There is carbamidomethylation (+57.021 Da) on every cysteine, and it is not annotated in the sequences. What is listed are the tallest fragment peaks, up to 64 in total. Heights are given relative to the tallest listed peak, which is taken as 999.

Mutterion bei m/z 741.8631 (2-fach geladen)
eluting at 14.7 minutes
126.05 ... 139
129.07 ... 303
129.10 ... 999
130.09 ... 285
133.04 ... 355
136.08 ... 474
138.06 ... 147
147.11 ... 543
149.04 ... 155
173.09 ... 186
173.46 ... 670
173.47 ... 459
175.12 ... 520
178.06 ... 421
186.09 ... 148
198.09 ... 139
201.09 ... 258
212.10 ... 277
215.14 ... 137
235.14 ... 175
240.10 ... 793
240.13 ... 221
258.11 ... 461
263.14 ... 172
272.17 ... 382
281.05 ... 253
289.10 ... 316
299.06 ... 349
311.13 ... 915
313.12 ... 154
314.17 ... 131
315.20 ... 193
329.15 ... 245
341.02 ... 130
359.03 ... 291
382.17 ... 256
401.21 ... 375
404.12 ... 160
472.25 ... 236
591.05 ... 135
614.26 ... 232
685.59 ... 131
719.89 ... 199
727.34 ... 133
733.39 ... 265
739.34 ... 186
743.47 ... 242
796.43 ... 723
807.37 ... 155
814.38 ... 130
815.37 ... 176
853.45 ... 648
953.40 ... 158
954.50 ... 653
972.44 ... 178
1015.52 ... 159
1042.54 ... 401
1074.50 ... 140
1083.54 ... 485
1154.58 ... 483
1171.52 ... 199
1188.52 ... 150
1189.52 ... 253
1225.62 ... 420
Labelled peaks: 175.12: y1; 401.21: y3; 472.25: y4; 796.43: y7; 853.45: y8; 954.50: y9; 1083.54: y10; 1154.58: y11; 1225.62: y12; 258.11: b2; 329.15: b3; 240.10: b2-18; 311.13: b3-18; 382.17: b4-18
Top hit: EQAAETGPVQAPER, confident
Modifications: none | Formula: C61H99N19O24 | Theoretical neutral mass: 1481.7110 Da | Share of listed intensity explained: 36% | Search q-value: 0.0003 | Observed mass: 1481.712 Da | Residues the ladder does not order: E1-Q2, P8-Q10, P12-E13

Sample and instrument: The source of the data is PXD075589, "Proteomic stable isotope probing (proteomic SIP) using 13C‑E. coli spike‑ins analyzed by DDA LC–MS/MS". Sample conditions: organism: mouse gut microbiome with Escherichia coli spike-in; material: feces peptides spiked with E. coli peptides; treatment: 13C-labeled E. coli peptide spike-in; dose: 2 atom% 13C. Digestion enzyme: trypsin. Instrument: Orbitrap Fusion; fragmentation: HCD.